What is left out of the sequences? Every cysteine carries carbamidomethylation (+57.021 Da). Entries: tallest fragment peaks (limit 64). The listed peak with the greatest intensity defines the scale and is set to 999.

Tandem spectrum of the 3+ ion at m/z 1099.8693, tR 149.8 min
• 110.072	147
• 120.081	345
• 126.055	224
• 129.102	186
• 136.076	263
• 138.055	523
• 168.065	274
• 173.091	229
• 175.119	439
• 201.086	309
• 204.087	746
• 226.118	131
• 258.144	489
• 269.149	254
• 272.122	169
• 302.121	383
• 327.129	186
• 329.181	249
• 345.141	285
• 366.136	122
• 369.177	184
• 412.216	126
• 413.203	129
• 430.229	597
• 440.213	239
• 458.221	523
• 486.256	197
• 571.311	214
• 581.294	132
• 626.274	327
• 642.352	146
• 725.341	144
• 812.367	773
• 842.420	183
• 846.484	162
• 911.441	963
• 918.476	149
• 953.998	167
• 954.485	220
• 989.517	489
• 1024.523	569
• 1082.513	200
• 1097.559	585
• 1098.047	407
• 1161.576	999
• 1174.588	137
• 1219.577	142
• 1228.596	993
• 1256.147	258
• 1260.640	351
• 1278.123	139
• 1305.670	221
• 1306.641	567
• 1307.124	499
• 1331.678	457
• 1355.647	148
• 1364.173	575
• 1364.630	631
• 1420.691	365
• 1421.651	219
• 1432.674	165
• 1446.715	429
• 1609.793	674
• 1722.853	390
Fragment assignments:
110.072,imm. H
136.076,imm. Y
173.091,a_2
175.119,y_1
201.086,b_2
258.144,int. SGL
272.122,int. DGV
327.129,b_4-H2O
345.141,b_4
430.229,a_5
440.213,b_5-H2O
458.221,b_5
571.311,b_6
581.294,y_9^2
626.274,y_4
725.341,y_5
812.367,y_6
842.420,b_9
911.441,y_7
918.476,y_15^2
953.998,y_16^2
989.517,y_17^2
1024.523,y_8
1097.559,y_19^2
1161.576,y_9
1219.577,y_21-H2O^2
1228.596,y_21^2
1260.640,y_10
1278.123,y_22^2
1306.641,y_23^2
1331.678,y_11
1355.647,y_24-NH3^2
1364.173,y_24^2
1420.691,y_25^2
1446.715,y_12
1609.793,y_13
1722.853,y_14
Match: AESGLLDGVMMTDAALLYDAVHIVSVCYQR, probability 0.99
Theoretical neutral mass: 3296.5880 Da | Precursor mass error: -0.6 ppm | Explained intensity: 67% | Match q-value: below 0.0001 | Organism: Mus musculus | Precursor neutral mass: 3296.586 Da | Order taken from the database: A1-E2, S3-G4, T12-D13, C27-Q29

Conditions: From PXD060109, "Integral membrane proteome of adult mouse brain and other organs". The biological material was derived from Mus musculus. The sample: genotype: wild type; material: forebrain; extract: integral membrane fraction (carbonate-extracted); time: adult. Protease for the digest: trypsin.